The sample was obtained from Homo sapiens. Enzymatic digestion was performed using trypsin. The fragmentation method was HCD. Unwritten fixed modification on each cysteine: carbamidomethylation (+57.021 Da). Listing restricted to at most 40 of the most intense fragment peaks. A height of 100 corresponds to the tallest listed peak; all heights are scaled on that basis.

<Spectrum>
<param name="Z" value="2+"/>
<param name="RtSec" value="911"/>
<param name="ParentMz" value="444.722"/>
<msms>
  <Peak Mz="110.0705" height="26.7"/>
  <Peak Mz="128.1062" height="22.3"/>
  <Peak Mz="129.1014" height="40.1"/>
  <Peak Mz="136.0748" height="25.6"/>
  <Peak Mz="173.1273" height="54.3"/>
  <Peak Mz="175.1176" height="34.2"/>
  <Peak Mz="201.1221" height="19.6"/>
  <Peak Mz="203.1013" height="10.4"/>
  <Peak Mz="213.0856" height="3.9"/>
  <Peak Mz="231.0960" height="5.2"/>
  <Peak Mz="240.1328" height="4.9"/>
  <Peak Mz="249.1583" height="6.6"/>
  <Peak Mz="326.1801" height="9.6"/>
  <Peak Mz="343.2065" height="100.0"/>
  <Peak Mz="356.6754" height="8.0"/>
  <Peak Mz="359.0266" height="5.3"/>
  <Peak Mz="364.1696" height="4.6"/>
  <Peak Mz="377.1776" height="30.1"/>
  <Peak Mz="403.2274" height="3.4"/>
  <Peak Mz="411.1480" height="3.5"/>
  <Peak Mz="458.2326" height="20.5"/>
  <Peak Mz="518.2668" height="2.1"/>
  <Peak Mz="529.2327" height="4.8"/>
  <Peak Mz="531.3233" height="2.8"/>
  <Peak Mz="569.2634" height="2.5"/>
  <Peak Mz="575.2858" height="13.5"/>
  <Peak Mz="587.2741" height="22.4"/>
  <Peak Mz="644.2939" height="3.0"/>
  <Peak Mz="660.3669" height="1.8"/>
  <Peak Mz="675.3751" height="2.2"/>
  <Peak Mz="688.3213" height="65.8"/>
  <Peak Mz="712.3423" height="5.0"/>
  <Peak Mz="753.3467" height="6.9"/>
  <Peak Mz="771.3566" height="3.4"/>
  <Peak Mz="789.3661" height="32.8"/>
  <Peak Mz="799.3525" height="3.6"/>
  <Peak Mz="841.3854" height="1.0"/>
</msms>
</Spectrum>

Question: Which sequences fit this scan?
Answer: VTTEDPAR
Confidence in the match: very high
Not ruled out: none close

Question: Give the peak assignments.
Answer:
| m/z | ion |
|---|---|
| 173.13 | a2 |
| 175.12 | y1 |
| 201.12 | b2 |
| 203.10 | TT internal |
| 213.09 | DP internal |
| 231.10 | TE internal |
| 326.18 | y3-NH3 |
| 343.21 | y3 |
| 458.23 | y4 |
| 569.26 | y5-H2O |
| 587.27 | y5 |
| 688.32 | y6 |
| 771.36 | y7-H2O |
| 789.37 | y7 |

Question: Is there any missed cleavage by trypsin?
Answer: There are none.

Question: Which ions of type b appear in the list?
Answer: b2.

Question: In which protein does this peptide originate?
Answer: Pyruvate carboxylase, mitochondrial (PC, P11498), residues 378 to 385.

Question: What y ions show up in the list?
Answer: y1, y3, y4, y5, y6 and y7.